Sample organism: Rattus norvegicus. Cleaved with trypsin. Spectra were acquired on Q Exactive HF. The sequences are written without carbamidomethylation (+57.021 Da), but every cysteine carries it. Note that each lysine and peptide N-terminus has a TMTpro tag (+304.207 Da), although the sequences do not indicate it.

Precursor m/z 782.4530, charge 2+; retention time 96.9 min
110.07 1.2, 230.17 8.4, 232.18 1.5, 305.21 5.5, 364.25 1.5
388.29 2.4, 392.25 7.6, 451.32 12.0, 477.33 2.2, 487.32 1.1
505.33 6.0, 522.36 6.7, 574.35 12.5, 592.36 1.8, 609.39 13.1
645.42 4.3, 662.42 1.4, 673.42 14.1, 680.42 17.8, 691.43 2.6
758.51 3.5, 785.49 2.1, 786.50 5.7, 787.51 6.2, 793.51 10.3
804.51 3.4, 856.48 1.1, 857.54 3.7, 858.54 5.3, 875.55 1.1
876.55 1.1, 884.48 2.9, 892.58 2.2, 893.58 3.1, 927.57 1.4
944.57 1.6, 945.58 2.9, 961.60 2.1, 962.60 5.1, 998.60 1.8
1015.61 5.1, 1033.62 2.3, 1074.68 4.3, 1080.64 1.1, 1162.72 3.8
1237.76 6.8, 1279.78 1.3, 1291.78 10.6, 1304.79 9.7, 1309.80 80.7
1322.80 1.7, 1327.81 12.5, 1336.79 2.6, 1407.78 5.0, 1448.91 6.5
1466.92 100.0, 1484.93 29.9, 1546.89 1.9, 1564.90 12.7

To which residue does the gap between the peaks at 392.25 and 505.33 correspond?
Observed difference: 113.08. Matching residue: leucine or isoleucine (L/I). Residue mass: 113.08.

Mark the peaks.
451.32 y1
522.36 y2
609.39 y3
680.42 y4
793.51 y5
892.58 y6
392.25 b1
505.33 b2
884.48 b5
592.36 y3-NH3
662.42 y4-H2O
875.55 y6-NH3
961.60 y7-H3PO4
1074.68 y8-H3PO4
487.32 b2-H2O
574.35 b3-H3PO4
673.42 b4-H3PO4
786.50 b5-H3PO4
857.54 b6-H3PO4
944.57 b7-H3PO4
1015.61 b8-H3PO4
364.25 a1
477.33 a2
856.48 a5
305.21 whole tag
876.55 y6-NH3 13C

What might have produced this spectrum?
SLS(+79.97)VIASAK - confident

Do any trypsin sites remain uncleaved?
Missed sites: 0.

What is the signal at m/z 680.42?
Assignment for m/z 680.42: y4, i.e. the last 4 residues (ASAK), charge 1+.

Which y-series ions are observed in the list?
y1, y2, y3, y4, y5 and y6.